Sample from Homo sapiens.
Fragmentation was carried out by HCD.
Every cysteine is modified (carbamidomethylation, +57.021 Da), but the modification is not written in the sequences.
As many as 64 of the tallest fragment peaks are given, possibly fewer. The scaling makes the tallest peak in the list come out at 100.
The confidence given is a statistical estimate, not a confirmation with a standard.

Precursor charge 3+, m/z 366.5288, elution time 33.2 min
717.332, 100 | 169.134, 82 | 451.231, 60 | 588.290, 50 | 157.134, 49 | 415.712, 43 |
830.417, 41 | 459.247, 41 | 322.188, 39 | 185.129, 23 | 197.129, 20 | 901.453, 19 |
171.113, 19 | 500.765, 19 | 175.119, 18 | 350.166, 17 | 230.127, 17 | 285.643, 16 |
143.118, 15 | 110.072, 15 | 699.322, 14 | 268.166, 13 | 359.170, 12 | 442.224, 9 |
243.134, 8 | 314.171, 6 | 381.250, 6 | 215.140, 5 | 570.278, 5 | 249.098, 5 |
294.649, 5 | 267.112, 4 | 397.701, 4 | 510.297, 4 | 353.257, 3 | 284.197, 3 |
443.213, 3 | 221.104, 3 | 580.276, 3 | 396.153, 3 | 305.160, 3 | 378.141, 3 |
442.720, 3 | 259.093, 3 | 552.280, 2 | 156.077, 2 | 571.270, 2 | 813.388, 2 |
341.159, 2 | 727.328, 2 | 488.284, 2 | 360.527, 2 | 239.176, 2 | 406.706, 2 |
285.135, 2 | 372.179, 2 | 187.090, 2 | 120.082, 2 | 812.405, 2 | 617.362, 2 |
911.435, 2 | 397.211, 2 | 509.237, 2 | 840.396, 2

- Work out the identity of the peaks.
  175.12 → y1 +R
322.19 → y2 +F
459.25 → y3 +H
230.13 → y3++
588.29 → y4 +E
294.65 → y4++
717.33 → y5 +E
359.17 → y5++
830.42 → y6 +L
415.71 → y6++
901.45 → y7 +A
451.23 → y7++
500.77 → y8++ +V
197.13 → b2 +PV
268.17 → b3 +A
381.25 → b4 +L
510.30 → b5 +E
305.16 → y2-NH3
442.22 → y3-NH3
570.28 → y4-H2O
285.64 → y4-H2O++
699.32 → y5-H2O
350.17 → y5-H2O++
812.41 → y6-H2O
813.39 → y6-NH3
406.71 → y6-H2O++
442.72 → y7-NH3++
169.13 → a2
353.26 → a4
360.53 → precursor-H2O+++
143.12 → internal VA-CO
157.13 → internal AL-CO
171.11 → internal VA
185.13 → internal AL
215.14 → internal LE-CO
243.13 → internal LE
259.09 → internal EE
284.20 → internal VAL
285.14 → internal HF
314.17 → internal ALE
372.18 → internal LEE
378.14 → internal EEH-H2O
396.15 → internal EEH
443.21 → internal ALEE
509.24 → internal LEEH
110.07 → H immonium
120.08 → F immonium

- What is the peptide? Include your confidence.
  PVALEEHFR (prob. 0.99)

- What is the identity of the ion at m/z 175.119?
  At m/z 175.119: y1, corresponding to the last residue (R), charge 1+.

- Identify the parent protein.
  Differentially expressed in FDCP 6 homolog (DEF6, Q9H4E7), residues 48 to 56; it is shared, with other genes numbering 1.

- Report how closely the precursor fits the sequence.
  The expected m/z is 366.5295, making the error -1.8 ppm.

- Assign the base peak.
  The peak at m/z 717.332 is assigned to y5, which represents the last 5 residues (EEHFR), charge 1+.